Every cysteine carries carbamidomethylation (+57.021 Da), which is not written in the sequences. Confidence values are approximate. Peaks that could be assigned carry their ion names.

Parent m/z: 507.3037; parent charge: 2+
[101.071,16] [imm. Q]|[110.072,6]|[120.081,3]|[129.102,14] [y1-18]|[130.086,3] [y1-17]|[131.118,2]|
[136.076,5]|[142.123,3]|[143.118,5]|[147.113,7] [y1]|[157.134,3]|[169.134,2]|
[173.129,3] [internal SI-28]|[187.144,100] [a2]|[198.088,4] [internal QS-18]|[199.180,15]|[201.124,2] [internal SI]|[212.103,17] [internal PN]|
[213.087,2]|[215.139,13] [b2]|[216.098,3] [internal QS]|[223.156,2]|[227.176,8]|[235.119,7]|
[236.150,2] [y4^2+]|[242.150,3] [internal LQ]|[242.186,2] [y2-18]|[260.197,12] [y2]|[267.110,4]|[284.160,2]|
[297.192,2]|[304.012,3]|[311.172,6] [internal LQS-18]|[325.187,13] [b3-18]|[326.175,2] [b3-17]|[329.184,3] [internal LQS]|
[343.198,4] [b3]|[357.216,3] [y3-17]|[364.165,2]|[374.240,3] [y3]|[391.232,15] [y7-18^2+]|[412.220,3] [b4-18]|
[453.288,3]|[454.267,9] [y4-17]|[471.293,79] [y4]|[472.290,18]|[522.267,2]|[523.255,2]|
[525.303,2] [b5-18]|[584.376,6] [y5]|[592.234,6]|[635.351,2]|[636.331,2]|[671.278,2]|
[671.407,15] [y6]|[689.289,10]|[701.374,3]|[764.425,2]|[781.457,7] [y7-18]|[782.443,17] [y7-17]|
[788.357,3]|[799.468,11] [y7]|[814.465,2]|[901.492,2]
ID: TLQSIPNLK
Posterior probability: 99%
Other candidates: -
PTMs: none
Molecular formula: C45H80N12O14
Calculated mass: 1012.5917 Da
Precursor mass error: +1.1 ppm
Explained intensity: 75%
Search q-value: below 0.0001
Precursor neutral mass: 1012.593 Da

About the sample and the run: Source species: Helicobacter cinaedi CCUG 18818 = ATCC BAA-847. Sample details: strain: ATCC BAA-847. Peptides were produced with trypsin as the protease. Measurements were performed with Q Exactive HF as the instrument.